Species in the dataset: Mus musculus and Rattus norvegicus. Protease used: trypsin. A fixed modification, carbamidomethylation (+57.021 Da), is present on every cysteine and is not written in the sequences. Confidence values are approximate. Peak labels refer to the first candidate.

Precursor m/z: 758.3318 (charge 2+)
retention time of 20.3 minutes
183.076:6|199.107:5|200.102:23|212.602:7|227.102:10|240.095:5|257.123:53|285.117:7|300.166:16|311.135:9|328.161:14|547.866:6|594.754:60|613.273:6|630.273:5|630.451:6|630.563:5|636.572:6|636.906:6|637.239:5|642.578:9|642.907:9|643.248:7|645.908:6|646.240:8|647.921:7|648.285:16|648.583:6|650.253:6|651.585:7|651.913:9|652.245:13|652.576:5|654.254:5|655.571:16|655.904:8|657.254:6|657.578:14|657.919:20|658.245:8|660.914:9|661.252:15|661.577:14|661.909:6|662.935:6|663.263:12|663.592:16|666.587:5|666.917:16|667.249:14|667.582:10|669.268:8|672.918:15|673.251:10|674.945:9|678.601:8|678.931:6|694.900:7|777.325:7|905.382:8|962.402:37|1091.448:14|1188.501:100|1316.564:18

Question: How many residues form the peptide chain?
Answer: Its length is 15 residues.

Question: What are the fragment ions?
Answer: b2-NH3 = 183.076, internal PE-CO = 199.107, b2 = 200.102, internal PE = 227.102, b3-NH3 = 240.095, b3 = 257.123, a4 = 300.166, b4-NH3 = 311.135, b4 = 328.161, y11^2 = 594.754, y12^2 = 630.273, y5 = 648.285, y6 = 777.325, y8 = 905.382, y9 = 962.402, y10 = 1091.448, y11 = 1188.501, y13 = 1316.564

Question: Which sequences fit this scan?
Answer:
1. AQGAPEGGAEGCQQR - 0.99

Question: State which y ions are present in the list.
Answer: y5, y6, y8, y9, y10, y11, y12 and y13.

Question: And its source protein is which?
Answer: Transmembrane protein 240 (Tmem240, A0ABK0LHR1, Rattus norvegicus), residues 79 to 93.

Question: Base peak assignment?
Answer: m/z 1188.501, ion y11, the last 11 residues (PEGGAEGCQQR), charge 1+.